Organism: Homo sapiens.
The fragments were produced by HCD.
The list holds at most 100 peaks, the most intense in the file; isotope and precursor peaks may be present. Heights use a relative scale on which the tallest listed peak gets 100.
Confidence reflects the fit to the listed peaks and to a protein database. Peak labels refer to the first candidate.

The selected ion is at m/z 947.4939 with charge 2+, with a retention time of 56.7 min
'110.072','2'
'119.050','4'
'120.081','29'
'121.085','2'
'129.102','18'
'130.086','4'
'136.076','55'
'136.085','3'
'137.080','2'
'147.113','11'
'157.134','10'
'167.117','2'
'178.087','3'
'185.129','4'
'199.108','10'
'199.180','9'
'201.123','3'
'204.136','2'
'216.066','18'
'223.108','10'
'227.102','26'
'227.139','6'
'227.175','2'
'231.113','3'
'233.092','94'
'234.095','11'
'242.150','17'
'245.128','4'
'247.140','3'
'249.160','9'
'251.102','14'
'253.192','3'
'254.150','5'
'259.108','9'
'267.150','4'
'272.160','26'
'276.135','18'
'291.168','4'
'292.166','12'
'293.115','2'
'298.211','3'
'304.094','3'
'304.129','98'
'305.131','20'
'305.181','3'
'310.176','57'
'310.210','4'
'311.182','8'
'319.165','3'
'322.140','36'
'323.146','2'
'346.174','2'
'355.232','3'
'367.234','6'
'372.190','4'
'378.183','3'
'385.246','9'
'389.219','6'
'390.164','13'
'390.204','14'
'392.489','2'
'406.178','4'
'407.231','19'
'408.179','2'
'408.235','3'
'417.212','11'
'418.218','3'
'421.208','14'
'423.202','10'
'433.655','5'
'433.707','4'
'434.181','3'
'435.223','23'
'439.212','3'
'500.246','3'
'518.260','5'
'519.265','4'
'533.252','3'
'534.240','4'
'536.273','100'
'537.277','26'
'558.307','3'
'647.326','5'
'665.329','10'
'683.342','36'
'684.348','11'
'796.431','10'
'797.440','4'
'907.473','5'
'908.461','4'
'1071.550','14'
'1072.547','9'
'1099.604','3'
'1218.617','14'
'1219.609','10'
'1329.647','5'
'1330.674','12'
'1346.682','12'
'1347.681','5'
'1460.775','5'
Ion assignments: 147.113 -> y1 +K, 310.176 -> y2 +Y, 536.273 -> y4 +PE, 683.342 -> y5 +F, 796.431 -> y6 +I, 1071.550 -> y8 +FQ, 1218.617 -> y9 +F, 1346.682 -> y10 +Q, 251.102 -> b2 +YS, 322.140 -> b3 +A, 435.223 -> b4 +L, 129.102 -> y1-H2O, 130.086 -> y1-NH3, 292.166 -> y2-H2O, 421.208 -> y3-H2O, 518.260 -> y4-H2O, 665.329 -> y5-H2O, 1329.647 -> y10-NH3, 233.092 -> b2-H2O, 304.129 -> b3-H2O, 417.212 -> b4-H2O, 223.108 -> a2, 407.231 -> a4, 157.134 -> internal-AL-CO, 185.129 -> internal-AL, 199.108 -> internal-PE-CO, 199.180 -> internal-LI-CO, 227.102 -> internal-PE, 227.175 -> internal-LI, 242.150 -> internal-IQ, 245.128 -> internal-FP, 254.150 -> internal-SAL-H2O, 272.160 -> internal-SAL, 276.135 -> internal-QF, 293.115 -> internal-EY, 298.211 -> internal-ALI, 355.232 -> internal-LIQ, 385.246 -> internal-SALI, 389.219 -> internal-IQF, 390.164 -> internal-PEY, 423.202 -> internal-QFF, 120.081 -> immonium F, 136.076 -> immonium Y, 121.085 -> immonium F M+1, 137.080 -> immonium Y M+1, 234.095 -> b2-H2O M+1, 305.131 -> b3-H2O M+1, 311.182 -> y2 M+1, 323.146 -> b3 M+1, 408.235 -> a4 M+1, 418.218 -> b4-H2O M+1, 519.265 -> y4-H2O M+1, 537.277 -> y4 M+1, 684.348 -> y5 M+1, 797.440 -> y6 M+1, 1072.547 -> y8 M+1, 1347.681 -> y10 M+1
Best candidate: YSALIQFFQIFPEYK
How sure: 99%
Calculated mass: 1892.9713 Da; Intensity explained: 83%; Cleavages seen: 11 of 14; Source protein: Probable serine carboxypeptidase CPVL (CPVL, Q9H3G5); Measured neutral mass: 1892.973 Da; Stretches of unproven order: Y1-S2, F8-Q9, P12-E13